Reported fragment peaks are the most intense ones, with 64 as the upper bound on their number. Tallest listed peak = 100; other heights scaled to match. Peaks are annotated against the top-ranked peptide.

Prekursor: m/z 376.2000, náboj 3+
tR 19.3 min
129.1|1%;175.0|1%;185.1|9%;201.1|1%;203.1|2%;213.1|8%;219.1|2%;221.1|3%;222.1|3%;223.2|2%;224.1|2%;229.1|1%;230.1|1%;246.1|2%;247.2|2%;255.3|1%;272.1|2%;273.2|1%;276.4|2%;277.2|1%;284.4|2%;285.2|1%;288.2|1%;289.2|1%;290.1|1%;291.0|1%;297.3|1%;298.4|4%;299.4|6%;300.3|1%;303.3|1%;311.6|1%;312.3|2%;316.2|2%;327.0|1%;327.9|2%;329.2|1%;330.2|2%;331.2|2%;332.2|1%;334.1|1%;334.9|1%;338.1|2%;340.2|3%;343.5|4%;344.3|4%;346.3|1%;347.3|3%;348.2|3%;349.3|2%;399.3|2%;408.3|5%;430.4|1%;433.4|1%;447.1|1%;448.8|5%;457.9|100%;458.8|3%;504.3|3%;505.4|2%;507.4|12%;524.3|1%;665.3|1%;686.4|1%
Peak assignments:
m/z 457.9: y8++
m/z 507.4: y9++
m/z 185.1: a2
m/z 213.1: b2
m/z 448.8: y8-H2O++
m/z 408.3: y7++
m/z 343.5: y6++
Interpretation: IVVETSDHAR
Match probability: 99%
Theoretical neutral mass: 1125.5778 Da; Precursor mass error: +0.3 ppm; Order not shown by the fragments: T5-R10

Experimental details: The specimen is from Trypanosoma cruzi Dm28c. Sample conditions: strain: Dm28c; treatment: pull-down bait TceIF4AIII. The digesting enzyme was trypsin. The data come from LTQ Orbitrap XL ETD. Fragment tolerance: 0.5 m/z.